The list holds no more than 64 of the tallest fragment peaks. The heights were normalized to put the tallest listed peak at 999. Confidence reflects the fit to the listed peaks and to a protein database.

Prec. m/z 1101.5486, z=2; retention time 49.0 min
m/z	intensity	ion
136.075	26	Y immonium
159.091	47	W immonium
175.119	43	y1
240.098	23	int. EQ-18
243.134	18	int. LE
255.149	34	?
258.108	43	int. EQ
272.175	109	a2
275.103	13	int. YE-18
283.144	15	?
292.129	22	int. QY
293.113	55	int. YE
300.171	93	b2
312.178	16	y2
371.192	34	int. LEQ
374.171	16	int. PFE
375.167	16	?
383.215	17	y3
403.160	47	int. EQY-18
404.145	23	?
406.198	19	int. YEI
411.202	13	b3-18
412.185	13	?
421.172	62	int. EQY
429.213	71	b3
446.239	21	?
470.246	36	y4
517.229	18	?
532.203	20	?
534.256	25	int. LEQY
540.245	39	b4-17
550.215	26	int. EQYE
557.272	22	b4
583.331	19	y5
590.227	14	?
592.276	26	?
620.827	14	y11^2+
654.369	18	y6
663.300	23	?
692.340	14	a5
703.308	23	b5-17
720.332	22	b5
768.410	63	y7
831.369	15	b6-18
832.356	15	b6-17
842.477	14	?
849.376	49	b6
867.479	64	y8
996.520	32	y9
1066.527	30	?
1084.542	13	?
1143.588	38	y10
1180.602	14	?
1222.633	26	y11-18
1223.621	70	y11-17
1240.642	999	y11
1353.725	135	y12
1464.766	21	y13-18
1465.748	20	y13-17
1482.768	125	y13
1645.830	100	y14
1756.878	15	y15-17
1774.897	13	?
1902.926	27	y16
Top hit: WLEQYEIPFEVNALSAHR
Confidence: confident, 99%
Molecular formula: C102H148N26O29
Precursor mass error: -3.6 ppm
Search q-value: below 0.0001
From protein: N5-carboxyaminoimidazole ribonucleotide mutase (purE, A0A2M8TVV9)
Position in protein: 24-41

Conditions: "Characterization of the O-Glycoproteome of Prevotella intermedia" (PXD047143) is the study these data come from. The sample analysed here came from Prevotella intermedia ATCC 25611 = DSM 20706. Experimental condition: strain: ATCC 25611. The proteins had been digested by trypsin. Note that the instrument was Orbitrap Fusion Lumos.